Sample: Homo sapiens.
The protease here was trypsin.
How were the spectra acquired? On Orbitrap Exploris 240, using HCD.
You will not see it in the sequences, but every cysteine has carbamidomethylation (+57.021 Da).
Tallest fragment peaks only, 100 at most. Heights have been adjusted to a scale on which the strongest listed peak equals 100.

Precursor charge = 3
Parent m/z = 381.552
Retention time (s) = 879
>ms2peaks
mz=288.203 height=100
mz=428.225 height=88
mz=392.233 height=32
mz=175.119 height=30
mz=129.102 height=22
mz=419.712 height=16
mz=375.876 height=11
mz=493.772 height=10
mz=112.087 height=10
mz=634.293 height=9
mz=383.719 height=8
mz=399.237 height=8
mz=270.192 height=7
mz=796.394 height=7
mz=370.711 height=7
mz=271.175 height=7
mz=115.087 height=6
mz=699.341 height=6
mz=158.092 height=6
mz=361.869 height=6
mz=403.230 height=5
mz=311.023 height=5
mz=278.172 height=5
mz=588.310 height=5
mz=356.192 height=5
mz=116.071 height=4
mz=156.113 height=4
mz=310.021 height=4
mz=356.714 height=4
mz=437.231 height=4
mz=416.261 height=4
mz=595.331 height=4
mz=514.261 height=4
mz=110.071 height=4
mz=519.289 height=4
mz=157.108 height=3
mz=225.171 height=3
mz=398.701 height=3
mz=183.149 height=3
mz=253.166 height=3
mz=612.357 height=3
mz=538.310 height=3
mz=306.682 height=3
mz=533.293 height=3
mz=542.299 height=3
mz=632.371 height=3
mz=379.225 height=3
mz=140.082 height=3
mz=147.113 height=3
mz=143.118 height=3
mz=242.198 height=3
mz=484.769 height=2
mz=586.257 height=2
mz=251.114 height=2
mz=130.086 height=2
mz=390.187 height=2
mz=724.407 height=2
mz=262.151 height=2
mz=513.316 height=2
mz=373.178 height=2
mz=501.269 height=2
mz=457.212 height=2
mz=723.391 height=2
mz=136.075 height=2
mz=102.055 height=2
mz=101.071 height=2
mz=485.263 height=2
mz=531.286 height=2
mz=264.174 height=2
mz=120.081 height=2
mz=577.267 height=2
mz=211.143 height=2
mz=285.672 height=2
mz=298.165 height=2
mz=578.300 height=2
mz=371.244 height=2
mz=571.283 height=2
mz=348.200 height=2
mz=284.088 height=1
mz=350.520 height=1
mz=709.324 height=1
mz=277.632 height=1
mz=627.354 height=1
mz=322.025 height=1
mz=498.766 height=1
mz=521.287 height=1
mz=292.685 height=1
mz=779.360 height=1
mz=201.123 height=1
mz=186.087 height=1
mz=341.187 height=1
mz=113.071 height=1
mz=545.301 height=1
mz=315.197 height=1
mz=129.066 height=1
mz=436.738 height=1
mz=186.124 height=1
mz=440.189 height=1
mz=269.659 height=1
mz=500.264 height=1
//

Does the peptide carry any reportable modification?
Modifications to report: none.

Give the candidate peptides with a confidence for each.
RLERGQDIR (very high)

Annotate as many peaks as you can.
{"y1": 175.119, "y2": 288.203, "y3": 403.230, "y4": 531.286, "y5": 588.310, "y7(2+)": 437.231, "y8(2+)": 493.772, "b2": 270.192, "b3": 399.237, "b4(2+)": 278.172, "b5": 612.357, "b5(2+)": 306.682, "b6(2+)": 370.711, "b7(2+)": 428.225, "b8(2+)": 484.769, "y1-H2O": 157.108, "y1-NH3": 158.092, "y2-NH3": 271.175, "y4-NH3": 514.261, "y5-NH3": 571.283, "y8-NH3(2+)": 485.263, "b2-NH3": 253.166, "b4-NH3": 538.310, "b4-NH3(2+)": 269.659, "b5-NH3": 595.331, "b6-NH3": 723.391, "b7-NH3(2+)": 419.712, "a2": 242.198, "a3": 371.244, "precursor-NH3(3+)": 375.876, "internal-GQ": 186.087, "internal-RGQD": 457.212, "immonium Q": 101.071, "immonium E": 102.055, "immonium R-NH3": 112.087}

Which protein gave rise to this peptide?
Creatine kinase U-type, mitochondrial (CKMT1A, P12532), residues 399 to 407.

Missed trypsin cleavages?
2, namely after R1 and R4.